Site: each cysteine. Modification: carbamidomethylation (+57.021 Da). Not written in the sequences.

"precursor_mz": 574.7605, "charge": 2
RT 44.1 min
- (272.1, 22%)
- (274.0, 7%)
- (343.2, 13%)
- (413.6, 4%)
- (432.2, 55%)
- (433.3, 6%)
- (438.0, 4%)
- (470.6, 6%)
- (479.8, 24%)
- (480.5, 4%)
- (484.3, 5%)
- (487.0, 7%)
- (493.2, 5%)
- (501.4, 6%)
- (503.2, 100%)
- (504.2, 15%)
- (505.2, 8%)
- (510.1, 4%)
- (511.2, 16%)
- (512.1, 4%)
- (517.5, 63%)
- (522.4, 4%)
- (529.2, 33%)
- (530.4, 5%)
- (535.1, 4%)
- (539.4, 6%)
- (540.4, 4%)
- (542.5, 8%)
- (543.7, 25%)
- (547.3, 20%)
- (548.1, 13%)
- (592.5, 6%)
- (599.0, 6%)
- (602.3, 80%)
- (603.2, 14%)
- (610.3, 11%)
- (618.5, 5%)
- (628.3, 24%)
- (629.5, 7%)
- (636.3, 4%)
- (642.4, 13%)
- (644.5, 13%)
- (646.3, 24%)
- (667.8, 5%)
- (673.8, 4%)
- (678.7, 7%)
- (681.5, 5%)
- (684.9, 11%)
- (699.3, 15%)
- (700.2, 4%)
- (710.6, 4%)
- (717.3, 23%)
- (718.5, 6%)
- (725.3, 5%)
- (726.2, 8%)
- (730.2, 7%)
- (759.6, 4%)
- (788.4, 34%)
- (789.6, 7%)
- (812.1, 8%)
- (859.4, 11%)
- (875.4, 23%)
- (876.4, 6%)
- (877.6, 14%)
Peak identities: y2 (272.1), b4-H2O (343.2), y3 (432.2), y3 iso1 (433.3), y4 (503.2), y4 iso1 (504.2), y9 2+ (517.5), b5-H2O (529.2), b5 (547.3), y5 (602.3), y5 iso1 (603.2), b6-H2O (628.3), b6 (646.3), b7-H2O (699.3), b7-H2O iso1 (700.2), b7 (717.3), b7 iso1 (718.5), y6 (788.4), y6 iso1 (789.6), b8-H2O (859.4), y7 (875.4), y7 iso1 (876.4)
Plausible peptides:
1) DGTSWVACPR, probability 99%
PTMs: only the fixed ones; Error: -1.4 ppm; Explained intensity: 65%; Bonds covered: 7 of 9; From protein: Ovoinhibitor (SPINK5, P10184); Location: 83-92; Taxon: Gallus gallus; Observed mass: 1147.506 Da; Stretches of unproven order: G2-T3, P9-R10

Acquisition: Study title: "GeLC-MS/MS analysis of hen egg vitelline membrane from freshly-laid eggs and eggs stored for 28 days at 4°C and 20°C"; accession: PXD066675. Sample species: Gallus gallus. Sample details: strain: Lohmann Tradition laying hens; material: egg vitelline membrane; time: 28 days storage; treatment: storage at 4 °C. The peptides result from digestion with trypsin. Which instrument? LTQ Orbitrap Velos. The fragment scans are low resolution (about ±0.5 m/z).